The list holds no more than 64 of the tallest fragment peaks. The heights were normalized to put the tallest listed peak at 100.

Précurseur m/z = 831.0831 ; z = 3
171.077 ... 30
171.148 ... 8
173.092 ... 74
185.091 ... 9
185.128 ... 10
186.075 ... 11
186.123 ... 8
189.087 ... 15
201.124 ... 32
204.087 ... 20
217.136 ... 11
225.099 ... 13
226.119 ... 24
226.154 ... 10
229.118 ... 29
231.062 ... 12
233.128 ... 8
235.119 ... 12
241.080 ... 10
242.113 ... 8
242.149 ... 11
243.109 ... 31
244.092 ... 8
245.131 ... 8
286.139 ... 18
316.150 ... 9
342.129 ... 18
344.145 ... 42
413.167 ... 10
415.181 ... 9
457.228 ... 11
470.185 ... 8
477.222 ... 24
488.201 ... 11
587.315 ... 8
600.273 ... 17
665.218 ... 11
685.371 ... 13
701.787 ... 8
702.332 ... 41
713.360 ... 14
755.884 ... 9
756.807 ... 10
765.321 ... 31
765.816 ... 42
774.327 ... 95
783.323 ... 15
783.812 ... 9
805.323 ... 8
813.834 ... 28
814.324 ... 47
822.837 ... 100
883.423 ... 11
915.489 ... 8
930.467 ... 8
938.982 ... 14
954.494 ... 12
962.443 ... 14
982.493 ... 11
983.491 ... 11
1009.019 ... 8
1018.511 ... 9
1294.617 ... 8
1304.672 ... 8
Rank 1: DDILASPPRLPEPQPYPGAPHHS, 0.90
Modifications: none
Mass error: -0.7 ppm
Protein: Collagen alpha-1(XVIII) chain (COL18A1, P39060)
Location: 1534-1556
Organism: Homo sapiens
Observed mass: 2490.227 Da
Identified fragments:
171.077 ... 30 = ?
171.148 ... 8 = ?
173.092 ... 74 = ?
185.091 ... 9 = ?
185.128 ... 10 = ?
186.075 ... 11 = ?
186.123 ... 8 = ?
189.087 ... 15 = ?
201.124 ... 32 = ?
204.087 ... 20 = ?
217.136 ... 11 = ?
225.099 ... 13 = y(2)-18
226.119 ... 24 = internal PGA
226.154 ... 10 = ?
229.118 ... 29 = ?
231.062 ... 12 = b(2)
233.128 ... 8 = ?
235.119 ... 12 = ?
241.080 ... 10 = ?
242.113 ... 8 = ?
242.149 ... 11 = ?
243.109 ... 31 = y(2)
244.092 ... 8 = ?
245.131 ... 8 = ?
286.139 ... 18 = ?
316.150 ... 9 = a(3)
342.129 ... 18 = ?
344.145 ... 42 = b(3)
413.167 ... 10 = ?
415.181 ... 9 = ?
457.228 ... 11 = b(4)
470.185 ... 8 = ?
477.222 ... 24 = y(4)
488.201 ... 11 = ?
587.315 ... 8 = ?
600.273 ... 17 = ?
665.218 ... 11 = ?
685.371 ... 13 = ?
701.787 ... 8 = ?
702.332 ... 41 = y(7)
713.360 ... 14 = ?
755.884 ... 9 = ?
756.807 ... 10 = ?
765.321 ... 31 = ?
765.816 ... 42 = ?
774.327 ... 95 = ?
783.323 ... 15 = ?
783.812 ... 9 = ?
805.323 ... 8 = ?
813.834 ... 28 = ?
814.324 ... 47 = ?
822.837 ... 100 = ?
883.423 ... 11 = ?
915.489 ... 8 = ?
930.467 ... 8 = y(17)-17^2
938.982 ... 14 = y(17)^2
954.494 ... 12 = ?
962.443 ... 14 = y(9)
982.493 ... 11 = y(18)^2
983.491 ... 11 = ?
1009.019 ... 8 = y(19)-18^2
1018.511 ... 9 = ?
1294.617 ... 8 = ?
1304.672 ... 8 = b(12)

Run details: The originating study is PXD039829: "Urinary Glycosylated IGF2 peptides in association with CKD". Biological source: Homo sapiens. Urine from two healthy volunteers and eight chronic kidney disease patients was analysed by CE-MS/MS to identify naturally occurring O-linked glycopeptides, mainly from IGF2. The design is a small discovery set, with associations tested in a separate large urinary peptide database. Recorded for this sample: material: urine; method: CE-MS/MS, Orbitrap Velos, positive mode, HCD. The peptides were measured without protease digestion.